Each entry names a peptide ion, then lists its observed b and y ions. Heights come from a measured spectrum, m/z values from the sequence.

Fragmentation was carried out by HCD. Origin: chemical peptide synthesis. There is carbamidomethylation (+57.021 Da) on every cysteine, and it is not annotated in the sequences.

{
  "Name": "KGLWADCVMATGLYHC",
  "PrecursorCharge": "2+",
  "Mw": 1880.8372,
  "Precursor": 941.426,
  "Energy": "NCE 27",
  "data": [[179.048, 22, "y1"], [299.208, 11, "b3"], [316.107, 100, "y2"], [479.171, 33, "y3"], [485.287, 22, "b4"], [556.324, 22, "b5"], [649.276, 22, "y5"], [671.351, 33, "b6"], [750.324, 22, "y6"], [821.361, 22, "y7"], [852.405, 67, "b15^2+"], [930.450, 22, "b8"], [952.402, 33, "y8"], [1061.491, 22, "b9"], [1132.528, 11, "b10"], [1211.501, 22, "y10"], [1233.575, 11, "b11"], [1326.528, 22, "y11"], [1397.565, 33, "y12"], [1403.681, 22, "b13"], [1566.744, 44, "b14"], [1583.644, 11, "y13"]]
}

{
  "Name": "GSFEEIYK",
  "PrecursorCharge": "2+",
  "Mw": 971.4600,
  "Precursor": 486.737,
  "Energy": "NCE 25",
  "data": [[145.061, 35, "b2"], [147.113, 20, "y1"], [292.129, 3, "b3"], [310.176, 27, "y2"], [414.711, 100, "y6^2+"], [421.172, 3, "b4"], [423.260, 11, "y3"], [458.227, 12, "y7^2+"], [550.214, 3, "b5"], [552.303, 38, "y4"], [681.345, 75, "y5"], [826.362, 1, "b7"], [828.414, 69, "y6"]]
}

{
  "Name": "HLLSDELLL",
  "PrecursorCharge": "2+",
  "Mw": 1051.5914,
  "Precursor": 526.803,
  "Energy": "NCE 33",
  "data": [[132.102, 28, "y1"], [245.186, 27, "y2"], [251.150, 18, "b2"], [348.172, 4, "b6^2+"], [364.234, 7, "b3"], [566.293, 15, "b5"], [695.336, 100, "b6"], [808.420, 94, "b7"], [921.504, 10, "b8"]]
}

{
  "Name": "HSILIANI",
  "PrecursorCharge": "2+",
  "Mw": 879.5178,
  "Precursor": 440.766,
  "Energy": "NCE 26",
  "data": [[132.102, 30, "y1"], [225.098, 13, "b2"], [246.145, 25, "y2"], [282.679, 5, "b5^2+"], [317.182, 5, "y3"], [318.197, 9, "b6^2+"], [338.182, 15, "b3"], [451.266, 81, "b4"], [564.350, 100, "b5"], [635.388, 47, "b6"], [749.430, 31, "b7"]]
}

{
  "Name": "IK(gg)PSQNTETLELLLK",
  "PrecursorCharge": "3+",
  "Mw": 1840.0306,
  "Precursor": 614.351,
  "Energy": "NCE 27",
  "data": [[147.113, 11, "y1"], [187.144, 4, "y3^2+"], [260.197, 14, "y2"], [270.661, 1, "b4^2+"], [334.690, 3, "b5^2+"], [356.229, 55, "b2"], [364.749, 2, "y6^2+"], [373.281, 10, "y3"], [391.711, 11, "b6^2+"], [415.273, 4, "y7^2+"], [442.235, 24, "b7^2+"], [486.365, 14, "y4"], [506.757, 3, "b8^2+"], [530.318, 2, "y9^2+"], [540.314, 5, "b4"], [613.822, 5, "b10^2+"], [615.408, 31, "y5"], [668.373, 25, "b5"], [678.344, 5, "b11^2+"], [728.492, 37, "y6"], [743.412, 29, "y13^2+"], [782.416, 21, "b6"], [829.539, 100, "y7"], [864.481, 3, "y14^2+"], [883.463, 8, "b7"], [958.582, 55, "y8"], [1012.506, 4, "b8"], [1059.630, 15, "y9"], [1113.553, 2, "b9"], [1173.672, 7, "y10"]]
}